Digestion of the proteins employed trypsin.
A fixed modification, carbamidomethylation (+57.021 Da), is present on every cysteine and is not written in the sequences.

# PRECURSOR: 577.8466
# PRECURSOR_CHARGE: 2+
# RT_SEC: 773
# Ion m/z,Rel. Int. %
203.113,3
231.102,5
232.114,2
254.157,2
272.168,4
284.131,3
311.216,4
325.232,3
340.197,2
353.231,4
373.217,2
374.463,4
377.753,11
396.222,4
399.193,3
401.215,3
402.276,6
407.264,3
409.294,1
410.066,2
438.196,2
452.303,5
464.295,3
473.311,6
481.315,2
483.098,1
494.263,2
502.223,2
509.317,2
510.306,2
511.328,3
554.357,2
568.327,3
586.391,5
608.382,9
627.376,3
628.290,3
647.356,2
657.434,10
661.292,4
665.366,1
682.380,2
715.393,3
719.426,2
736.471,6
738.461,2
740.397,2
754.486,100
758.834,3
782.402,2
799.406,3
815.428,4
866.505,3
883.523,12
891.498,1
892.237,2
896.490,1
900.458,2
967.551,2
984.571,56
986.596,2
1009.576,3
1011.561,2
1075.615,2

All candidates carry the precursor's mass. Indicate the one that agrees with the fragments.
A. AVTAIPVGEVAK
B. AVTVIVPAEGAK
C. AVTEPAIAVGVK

Best fit: C
Totals of matched b and y ions: 2 for A, 2 for B and 8 for C.

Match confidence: high, 99%
Matched peaks:
ion	m/z
y4	402.276
y5	473.311
y6	586.391
y7	657.434
y8	754.486
y9	883.523
y10	984.571
b7	682.380
y9-NH3	866.505
y10-NH3	967.551
b10-H2O	891.498
internal TEPA	399.193